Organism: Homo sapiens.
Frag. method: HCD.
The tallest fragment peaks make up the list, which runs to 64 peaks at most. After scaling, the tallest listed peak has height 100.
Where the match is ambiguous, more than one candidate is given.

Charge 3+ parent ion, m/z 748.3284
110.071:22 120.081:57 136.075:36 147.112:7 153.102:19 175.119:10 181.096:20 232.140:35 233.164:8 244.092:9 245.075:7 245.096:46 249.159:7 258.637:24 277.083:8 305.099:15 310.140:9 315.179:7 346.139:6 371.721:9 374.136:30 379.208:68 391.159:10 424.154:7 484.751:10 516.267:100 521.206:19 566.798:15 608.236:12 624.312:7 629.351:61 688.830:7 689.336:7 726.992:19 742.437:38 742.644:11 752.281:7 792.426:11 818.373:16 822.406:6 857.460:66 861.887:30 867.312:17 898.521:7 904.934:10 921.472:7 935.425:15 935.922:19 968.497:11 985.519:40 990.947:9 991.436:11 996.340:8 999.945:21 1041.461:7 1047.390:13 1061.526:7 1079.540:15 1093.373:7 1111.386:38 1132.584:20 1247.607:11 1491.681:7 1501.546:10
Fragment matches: 175.119 [y1], 232.140 [y2], 379.208 [y3], 516.267 [y4], 258.637 [y4++], 629.351 [y5], 315.179 [y5++], 742.437 [y6], 371.721 [y6++], 857.460 [y7], 985.519 [y8], 1132.584 [y9], 566.798 [y9++], 1247.607 [y10], 624.312 [y10++], 688.830 [y11++], 1491.681 [y12], 818.373 [y14++], 861.887 [y15++], 935.425 [y16++], 999.945 [y17++], 245.096 [b2], 374.136 [b3], 521.206 [b4], 608.236 [b5], 752.281 [b7], 867.312 [b8], 1111.386 [b10], 1501.546 [b13], 968.497 [y8-NH3], 484.751 [y8-NH3++], 990.947 [y17-H2O++], 991.436 [y17-NH3++], 181.096 [b2-CH4SO], 310.140 [b3-CH4SO], 1047.390 [b10-CH4SO], 1093.373 [b10-H2O], 346.139 [a3], 726.992 [prec-CH4SO+++], 742.644 [prec-NH3+++], 244.092 [int(QD)], 245.075 [int(DE)], 277.083 [int(M[+15.9949]E)], 391.159 [int(DFQ)], 424.154 [int(M[+15.9949]EF)], 110.071 [immonium H], 120.081 [immonium F], 689.336 [y11++ isotope], 935.922 [y16++ isotope]
Proposed peptide: PM[+15.9949]EFSGSDEDFQDLLHFGR
P(correct): 99%
Elemental formula: C98H139N25O34S | Bonds covered: 16 of 18 | Protein match: WD repeat-containing protein 20 (WDR20, Q8TBZ3) | Location: 324-342 | Organism: Homo sapiens | Observed mass: 2241.963 Da | Order not shown by the fragments: P1-M2, G6-S7